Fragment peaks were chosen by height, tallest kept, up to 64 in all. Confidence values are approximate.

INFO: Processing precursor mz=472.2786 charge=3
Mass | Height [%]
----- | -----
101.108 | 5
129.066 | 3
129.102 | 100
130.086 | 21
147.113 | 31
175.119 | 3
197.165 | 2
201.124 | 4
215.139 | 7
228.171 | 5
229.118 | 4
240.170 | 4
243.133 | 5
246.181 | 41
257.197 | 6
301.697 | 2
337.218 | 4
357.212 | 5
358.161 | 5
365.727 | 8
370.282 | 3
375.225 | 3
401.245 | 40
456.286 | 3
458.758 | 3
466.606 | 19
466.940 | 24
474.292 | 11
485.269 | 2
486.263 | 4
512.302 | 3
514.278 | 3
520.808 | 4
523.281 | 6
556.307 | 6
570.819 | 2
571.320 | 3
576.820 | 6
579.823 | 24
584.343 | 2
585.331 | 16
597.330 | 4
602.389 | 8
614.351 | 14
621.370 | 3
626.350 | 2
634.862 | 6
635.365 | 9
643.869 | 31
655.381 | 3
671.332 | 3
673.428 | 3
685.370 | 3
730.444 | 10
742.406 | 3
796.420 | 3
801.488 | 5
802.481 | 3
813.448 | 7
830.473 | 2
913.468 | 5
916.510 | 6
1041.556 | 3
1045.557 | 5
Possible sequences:
1. KKLQEEIVNSVK 40%
2. something else 60%
Fragment ions: 101.108 = a1 | 129.102 = b2++ | 130.086 = y1-NH3 | 147.113 = y1 | 215.139 = internal-EI-CO | 228.171 = y2-H2O | 240.170 = b2-NH3 | 243.133 = internal-EI | 246.181 = y2 | 257.197 = b2 | 370.282 = b3 | 466.606 = p-NH3+++ | 466.940 = p-NH3+++ 13C | 514.278 = y9-H2O++ | 523.281 = y9++ | 570.819 = y10-H2O++ | 571.320 = y10-H2O++ 13C | 576.820 = b10-NH3++ | 579.823 = y10++ | 585.331 = b10++ | 626.350 = b11-NH3++ | 634.862 = b11++ | 635.365 = y11-NH3++ | 643.869 = y11++ | 1045.557 = y9

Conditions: Species listed for the study: Homo sapiens and Burkholderia thailandensis. Conditions of this sample: extract: total lysate (input); fraction: gel band 10. Enzyme: trypsin. Note that the instrument was Q Exactive.